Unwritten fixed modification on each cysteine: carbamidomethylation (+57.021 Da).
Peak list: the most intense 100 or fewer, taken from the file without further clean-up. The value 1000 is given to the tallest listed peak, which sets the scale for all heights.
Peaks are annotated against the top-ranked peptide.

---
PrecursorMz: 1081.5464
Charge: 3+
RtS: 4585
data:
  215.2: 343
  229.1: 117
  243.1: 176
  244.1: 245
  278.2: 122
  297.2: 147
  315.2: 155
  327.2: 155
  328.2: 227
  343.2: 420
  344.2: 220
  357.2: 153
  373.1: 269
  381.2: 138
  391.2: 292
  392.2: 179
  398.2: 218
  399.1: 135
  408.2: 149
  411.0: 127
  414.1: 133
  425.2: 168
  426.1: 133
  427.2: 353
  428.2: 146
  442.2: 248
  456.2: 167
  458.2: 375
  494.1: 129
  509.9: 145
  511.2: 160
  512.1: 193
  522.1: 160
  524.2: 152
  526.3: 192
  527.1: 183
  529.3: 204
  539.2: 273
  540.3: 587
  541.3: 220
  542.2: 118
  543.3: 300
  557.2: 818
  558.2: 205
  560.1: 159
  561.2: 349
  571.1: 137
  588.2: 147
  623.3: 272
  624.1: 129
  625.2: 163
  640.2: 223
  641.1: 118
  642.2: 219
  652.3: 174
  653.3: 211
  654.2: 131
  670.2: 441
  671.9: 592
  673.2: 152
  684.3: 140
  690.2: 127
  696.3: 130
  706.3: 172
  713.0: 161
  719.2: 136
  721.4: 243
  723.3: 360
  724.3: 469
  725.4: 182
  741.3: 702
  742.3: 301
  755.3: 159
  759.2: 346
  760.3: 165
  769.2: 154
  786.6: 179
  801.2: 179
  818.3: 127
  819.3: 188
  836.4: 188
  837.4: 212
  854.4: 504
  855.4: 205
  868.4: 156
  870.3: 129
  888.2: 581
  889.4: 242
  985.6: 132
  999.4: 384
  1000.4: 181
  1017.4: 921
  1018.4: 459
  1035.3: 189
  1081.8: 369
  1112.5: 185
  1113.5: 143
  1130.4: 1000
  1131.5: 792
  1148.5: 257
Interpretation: no peptide assigned

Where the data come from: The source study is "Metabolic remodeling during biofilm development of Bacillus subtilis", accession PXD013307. The material is from Bacillus subtilis subsp. subtilis NCIB 3610 = ATCC 6051 = DSM 10. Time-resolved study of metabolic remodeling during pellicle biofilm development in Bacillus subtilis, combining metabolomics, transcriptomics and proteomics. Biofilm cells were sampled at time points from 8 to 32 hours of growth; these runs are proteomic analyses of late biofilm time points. Recorded for this sample: strain: NCIB 3610; material: pellicle biofilm cells; time: 32 h. Proteins were subjected to digestion with trypsin. Ion dissociation was performed by HCD. Low-resolution MS/MS; allow 0.5 m/z on fragment masses.